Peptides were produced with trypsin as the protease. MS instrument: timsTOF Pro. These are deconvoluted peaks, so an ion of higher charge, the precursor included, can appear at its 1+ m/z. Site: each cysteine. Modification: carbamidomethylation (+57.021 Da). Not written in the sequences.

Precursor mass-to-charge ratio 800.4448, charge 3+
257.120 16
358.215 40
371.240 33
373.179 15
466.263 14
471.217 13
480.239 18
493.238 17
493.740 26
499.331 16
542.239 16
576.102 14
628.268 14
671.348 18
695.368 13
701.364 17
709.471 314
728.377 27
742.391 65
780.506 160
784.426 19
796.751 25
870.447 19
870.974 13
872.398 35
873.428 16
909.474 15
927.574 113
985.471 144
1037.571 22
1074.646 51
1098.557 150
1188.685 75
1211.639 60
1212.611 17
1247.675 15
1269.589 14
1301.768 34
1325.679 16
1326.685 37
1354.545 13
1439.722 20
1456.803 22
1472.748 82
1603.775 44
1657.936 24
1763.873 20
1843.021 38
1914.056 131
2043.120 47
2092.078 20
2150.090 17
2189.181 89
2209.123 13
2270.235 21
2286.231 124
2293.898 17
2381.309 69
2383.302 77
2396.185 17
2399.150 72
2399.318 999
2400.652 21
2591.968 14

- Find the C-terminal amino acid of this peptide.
  R, arginine.

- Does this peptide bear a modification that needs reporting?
  None.

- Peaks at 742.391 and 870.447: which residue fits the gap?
  The two peaks differ by 128.056; this matches glutamine (Q), residue mass 128.059.

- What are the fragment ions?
  371.240: y3+ +PVR
499.331: y4+ +K
709.471: y6+ +PL
780.506: y7+ +A
927.574: y8+ +F
1074.646: y9+ +F
1188.685: y10+ +N
1301.768: y11+ +I
1657.936: y14+ +QDI
1843.021: y16+ +NA
1914.056: y17+ +A
2189.181: y19+ +FQ
2286.231: y20+ +P
358.215: b3+ +LPF
671.348: b6+ +QAN
742.391: b7+ +A
870.447: b8+ +Q
985.471: b9+ +D
1098.557: b10+ +I
1211.639: b11+ +I
1325.679: b12+ +N
1472.748: b13+ +F
2399.318: prec+

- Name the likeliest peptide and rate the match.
  LPFQANAQDIINFFAPLKPVR (prob. 99%)

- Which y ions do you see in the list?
  y3, y4, y6, y7, y8, y9, y10, y11, y14, y16, y17, y19 and y20.

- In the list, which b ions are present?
  b3, b6, b7, b8, b9, b10, b11, b12 and b13.